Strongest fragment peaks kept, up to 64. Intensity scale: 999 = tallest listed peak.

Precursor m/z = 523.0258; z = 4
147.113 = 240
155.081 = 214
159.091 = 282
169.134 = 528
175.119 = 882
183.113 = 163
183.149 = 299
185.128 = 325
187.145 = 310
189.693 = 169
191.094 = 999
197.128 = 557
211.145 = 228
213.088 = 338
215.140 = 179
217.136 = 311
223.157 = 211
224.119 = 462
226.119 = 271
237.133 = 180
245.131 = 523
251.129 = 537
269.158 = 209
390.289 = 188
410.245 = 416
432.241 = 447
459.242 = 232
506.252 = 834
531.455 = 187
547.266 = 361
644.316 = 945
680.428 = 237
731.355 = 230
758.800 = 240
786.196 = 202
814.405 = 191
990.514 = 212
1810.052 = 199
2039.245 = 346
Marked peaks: 175.119 (y1) | 432.241 (y3) | 547.266 (y4) | 644.316 (y5) | 731.355 (y6) | 990.514 (b11) | 226.119 (internal-PGA) | 410.245 (internal-PGALA) | 159.091 (Imm-W)
Candidate: LDAHGALSPGALAALSPDAWR, 90%
Modifications: none
Elemental formula: C93H145N27O28
Theoretical neutral mass: 2088.0752 Da
Error: -0.5 ppm
Bond coverage: 6 of 20
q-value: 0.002
Source protein: 2-dehydro-3-deoxygluconokinase (kdgK4, A0ABY3ZB61)
Position in protein: 264-284
Species: Streptomyces rimosus
Order not shown by the fragments: L1-A11, L12-L15, A19-W20

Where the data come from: This one is from Streptomyces rimosus subsp. rimosus. The sample: material: cells. The proteins underwent trypsin digestion. The spectra were recorded on Q Exactive HF. Fragment peaks have been charge-reduced to 1+ wherever their charge could be determined.